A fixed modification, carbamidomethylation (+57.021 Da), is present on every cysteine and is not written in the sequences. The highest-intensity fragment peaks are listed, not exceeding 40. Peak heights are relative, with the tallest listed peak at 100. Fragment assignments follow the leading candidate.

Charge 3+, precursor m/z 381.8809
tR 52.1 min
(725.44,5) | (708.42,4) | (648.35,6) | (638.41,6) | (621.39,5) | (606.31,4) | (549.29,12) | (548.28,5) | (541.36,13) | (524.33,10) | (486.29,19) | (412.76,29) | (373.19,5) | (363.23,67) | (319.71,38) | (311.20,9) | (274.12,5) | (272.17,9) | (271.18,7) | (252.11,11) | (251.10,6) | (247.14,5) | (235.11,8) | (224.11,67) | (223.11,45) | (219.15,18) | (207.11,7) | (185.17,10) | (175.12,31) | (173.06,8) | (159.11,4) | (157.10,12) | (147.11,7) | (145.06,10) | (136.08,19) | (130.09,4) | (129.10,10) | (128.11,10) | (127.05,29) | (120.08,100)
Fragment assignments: imm(F) at 120.08 | a2 at 145.06 | b2 at 173.06 | y1 at 175.12 | int FV-CO at 219.15 | int FV at 247.14 | y4++ at 271.18 | y5-NH3++ at 311.20 | y5++ at 319.71 | y6++ at 363.23 | y7++ at 412.76 | y8++ at 486.29 | y4-NH3 at 524.33 | y4 at 541.36 | y5-NH3 at 621.39 | y5 at 638.41 | y6-NH3 at 708.42 | y6 at 725.44
Candidates:
1. GDFVSPPLRR [0.99]
Modified residues: none
Elemental formula: C51H82N16O14
Precursor mass error: +1.1 ppm
Share of listed intensity explained: 57%
Backbone bonds with an ion: 6 of 9
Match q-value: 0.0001
Species: Bombyx mori
Order not shown by the fragments: G1-D2, P7-R9

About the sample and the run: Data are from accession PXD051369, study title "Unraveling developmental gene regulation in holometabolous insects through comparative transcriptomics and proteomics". Sample organism: Bombyx mori. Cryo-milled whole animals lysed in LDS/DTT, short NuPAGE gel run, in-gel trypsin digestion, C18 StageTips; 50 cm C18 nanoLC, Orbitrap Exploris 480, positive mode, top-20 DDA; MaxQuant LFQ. Sample details: material: whole animal; time: pupa, day 3 post-pupation; stage: pupa. Proteolysis was carried out with trypsin. Which instrument and fragmentation? Orbitrap Exploris 480 and HCD.